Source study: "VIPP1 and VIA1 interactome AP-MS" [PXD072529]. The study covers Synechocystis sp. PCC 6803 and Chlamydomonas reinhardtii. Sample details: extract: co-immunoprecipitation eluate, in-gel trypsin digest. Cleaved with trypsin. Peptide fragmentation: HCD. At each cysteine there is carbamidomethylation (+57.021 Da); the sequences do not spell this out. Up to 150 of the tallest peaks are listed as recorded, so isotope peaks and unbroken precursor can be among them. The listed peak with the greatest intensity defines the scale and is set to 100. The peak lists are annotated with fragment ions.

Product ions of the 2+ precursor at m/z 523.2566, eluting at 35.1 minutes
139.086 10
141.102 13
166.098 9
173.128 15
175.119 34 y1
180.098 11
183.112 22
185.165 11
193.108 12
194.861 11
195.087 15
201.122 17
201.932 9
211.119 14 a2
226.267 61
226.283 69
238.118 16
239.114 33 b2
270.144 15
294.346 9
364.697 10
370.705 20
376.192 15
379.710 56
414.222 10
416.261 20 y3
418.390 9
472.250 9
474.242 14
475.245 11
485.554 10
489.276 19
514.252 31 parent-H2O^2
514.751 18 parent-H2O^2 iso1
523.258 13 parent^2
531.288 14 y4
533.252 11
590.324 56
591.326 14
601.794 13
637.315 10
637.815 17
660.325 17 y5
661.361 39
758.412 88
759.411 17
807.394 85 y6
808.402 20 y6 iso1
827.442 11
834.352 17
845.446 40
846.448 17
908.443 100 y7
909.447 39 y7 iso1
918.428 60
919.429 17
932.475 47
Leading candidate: HTFEDQLR (prob. 99%)
PTMs: none | Elemental formula: C45H68N14O15 | Calculated mass: 1044.4989 Da | Precursor error: -0.2 ppm | Bond coverage: 6 of 7 | Protein: Actin-related protein (ACT2, O24426) | Species: Chlamydomonas reinhardtii | Measured neutral mass: 1044.499 Da | Order not shown by the fragments: Q6-L7